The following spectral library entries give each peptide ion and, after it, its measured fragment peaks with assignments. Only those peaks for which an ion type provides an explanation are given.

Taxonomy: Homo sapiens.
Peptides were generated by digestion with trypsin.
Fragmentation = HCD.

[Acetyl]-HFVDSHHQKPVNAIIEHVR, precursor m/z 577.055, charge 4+
110.071, 19 (H immonium)
152.082, 21 (a1)
175.119, 7 (y1)
309.135, 8 (b2-H2O)
327.145, 9 (b2)
327.190, 10 (y5++)
411.246, 20 (y3)
451.696, 7 (b7++)
513.919, 20 (b13+++)
540.290, 46 (y4)
541.241, 14 (b4)
551.616, 7 (b14+++)
551.950, 9 (b14+++ M+1)
572.554, 6 (precursor-H2O++++)
572.801, 15 (precursor-NH3++++)
573.055, 8 (precursor-NH3++++ M+1)
579.777, 7 (b9++)
588.985, 6 (y15+++)
653.372, 100 (y5)
709.374, 7 (y18+++)
761.374, 14 (b13-H2O++)
765.330, 7 (b6)
766.456, 21 (y6)
770.378, 22 (b13++)
826.917, 7 (b14++)
837.493, 10 (y7)
951.540, 9 (y8)
1147.667, 6 (y10)
Match confidence: almost certain

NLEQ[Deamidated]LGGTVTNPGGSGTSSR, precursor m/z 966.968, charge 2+
175.119, 17 (y1)
200.139, 19 (a2)
228.134, 35 (b2)
259.092, 8 (internal-EQ[Deamidated])
357.176, 23 (b3)
372.177, 11 (internal-LEQ[Deamidated])
486.219, 33 (b4)
507.256, 8 (y5)
599.302, 10 (b5)
651.304, 8 (y7)
708.324, 7 (y8)
796.383, 11 (b8-H2O)
797.374, 7 (b8-NH3)
805.379, 100 (y9)
814.396, 7 (b8)
895.452, 9 (b9-H2O)
919.422, 29 (y10)
1020.469, 54 (y11)
1119.537, 27 (y12)
1220.588, 15 (y13)
1277.608, 27 (y14)
1316.610, 7 (y15-H2O)
1317.615, 8 (y15-H2O M+1)
1334.628, 71 (y15)
1447.714, 25 (y16)
1576.752, 12 (y17)
Match confidence: almost certain

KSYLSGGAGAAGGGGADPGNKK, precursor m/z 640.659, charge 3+
129.066, 5 (internal-GA)
129.102, 20 (y1-H2O)
136.076, 5 (Y immonium)
147.113, 5 (y1)
186.087, 5 (internal-GGA)
269.124, 7 (internal-PGN)
272.165, 19 (y5++)
397.219, 16 (internal-PGNK)
422.219, 5 (y9++)
446.270, 4 (y4)
450.729, 6 (y10++)
479.242, 6 (y11++)
526.298, 5 (y5-NH3)
543.324, 100 (y5)
658.349, 7 (y6)
693.357, 5 (b7)
786.410, 6 (y8)
821.414, 26 (b9)
843.432, 9 (y9)
874.440, 6 (b10-H2O)
892.452, 28 (b10)
900.451, 10 (y10)
957.474, 18 (y11)
963.489, 7 (b11)
1028.510, 7 (y12)
Match confidence: almost certain

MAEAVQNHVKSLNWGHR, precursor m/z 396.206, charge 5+
110.072, 23 (H immonium)
159.093, 29 (W immonium)
173.093, 50 (internal-AE-CO)
175.091, 42 (a2)
175.120, 67 (y1)
201.089, 45 (internal-AE)
203.086, 31 (b2)
209.141, 11 (internal-HV-CO)
237.136, 15 (internal-HV)
252.111, 17 (internal-NH)
269.632, 14 (y4-NH3++)
272.126, 20 (internal-AEA)
312.181, 21 (y2)
332.130, 24 (b3)
351.180, 13 (internal-NHV)
369.202, 100 (y3)
403.167, 23 (b4)
499.273, 10 (y8++)
555.283, 83 (y4)
617.338, 11 (y10++)
652.300, 11 (y5-NH3)
669.326, 55 (y5)
729.879, 12 (y12-NH3++)
782.411, 14 (y6)
869.444, 39 (y7)
997.538, 27 (y8)
Match confidence: almost certain